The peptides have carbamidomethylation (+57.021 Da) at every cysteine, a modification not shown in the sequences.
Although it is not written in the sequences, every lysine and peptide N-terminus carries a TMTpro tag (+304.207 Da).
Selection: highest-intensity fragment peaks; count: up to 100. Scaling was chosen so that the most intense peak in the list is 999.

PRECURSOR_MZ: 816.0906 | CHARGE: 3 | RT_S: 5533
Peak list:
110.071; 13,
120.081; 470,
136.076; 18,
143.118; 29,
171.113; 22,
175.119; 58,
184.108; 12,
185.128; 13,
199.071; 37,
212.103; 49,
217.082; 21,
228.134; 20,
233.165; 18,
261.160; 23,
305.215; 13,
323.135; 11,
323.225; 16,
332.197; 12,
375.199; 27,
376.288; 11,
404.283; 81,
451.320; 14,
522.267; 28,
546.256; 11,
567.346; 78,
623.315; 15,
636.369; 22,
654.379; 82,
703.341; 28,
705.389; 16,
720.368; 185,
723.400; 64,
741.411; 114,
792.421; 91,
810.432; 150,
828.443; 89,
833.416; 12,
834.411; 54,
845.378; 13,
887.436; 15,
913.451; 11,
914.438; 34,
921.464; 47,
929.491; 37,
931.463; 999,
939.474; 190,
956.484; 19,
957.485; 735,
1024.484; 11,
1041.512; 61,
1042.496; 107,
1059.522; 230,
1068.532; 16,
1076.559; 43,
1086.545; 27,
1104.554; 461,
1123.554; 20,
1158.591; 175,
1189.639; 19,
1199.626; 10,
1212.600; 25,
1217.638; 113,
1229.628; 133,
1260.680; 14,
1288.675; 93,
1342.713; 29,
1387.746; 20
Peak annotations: 120.081 (immonium F); 136.076 (immonium Y); 143.118 (internal AV-CO); 171.113 (internal AV); 175.119 (y1); 184.108 (internal PN-CO); 185.128 (internal LA); 199.071 (internal SE-H2O); 212.103 (internal PN); 217.082 (internal SE); 228.134 (internal VQ); 233.165 (internal FL-CO); 261.160 (internal FL); 305.215 (cleaved tag); 332.197 (internal FLA); 375.199 (y3); 376.288 (a1); 404.283 (b1); 522.267 (y4); 546.256 (internal PTFAE); 567.346 (b2); 623.315 (y5); 636.369 (b3-H2O); 654.379 (b3); 703.341 (y6-NH3); 720.368 (y6); 723.400 (b4-H2O); 741.411 (b4); 810.432 (b5-H2O); 828.443 (b5); 834.411 (y7); 913.451 (y8-H2O); 914.438 (y8-NH3); 929.491 (a6); 931.463 (y8); 939.474 (b6-H2O); 957.485 (b6); 1041.512 (y9-H2O); 1042.496 (y9-NH3); 1059.522 (y9); 1076.559 (a7); 1086.545 (b7-H2O); 1104.554 (b7); 1158.591 (y10); 1189.639 (a8); 1199.626 (b8-H2O); 1212.600 (y11-NH3); 1217.638 (b8); 1229.628 (y11); 1260.680 (a9); 1288.675 (b9); 1342.713 (y12); 1387.746 (b10)
Suggested sequence: VYSSSEFLAVQPNPTFAER
Probability: 0.99
Other contenders: none close
Molecular formula: C105[13C]7H169N25[15N]2O34
Monoisotopic mass: 2445.2501 Da
Precursor mass error: -0.0 ppm
Explained intensity: 95%
Protein match: non-specific serine/threonine protein kinase (Mast3, A0A8I6A5R8)
Species: Rattus norvegicus

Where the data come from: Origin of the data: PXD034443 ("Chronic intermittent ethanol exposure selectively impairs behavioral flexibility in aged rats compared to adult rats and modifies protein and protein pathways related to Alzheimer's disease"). Sampled organism(s): Rattus norvegicus. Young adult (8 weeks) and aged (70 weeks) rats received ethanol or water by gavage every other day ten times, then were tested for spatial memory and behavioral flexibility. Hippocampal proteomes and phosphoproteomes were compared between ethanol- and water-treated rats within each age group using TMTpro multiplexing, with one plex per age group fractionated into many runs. Sample conditions: material: hippocampus; time: young adult (8 weeks old at start); tmt mix: ethanol gavage and water gavage rats; fraction: 3. Protease used: trypsin. Acquisition was done on Q Exactive HF.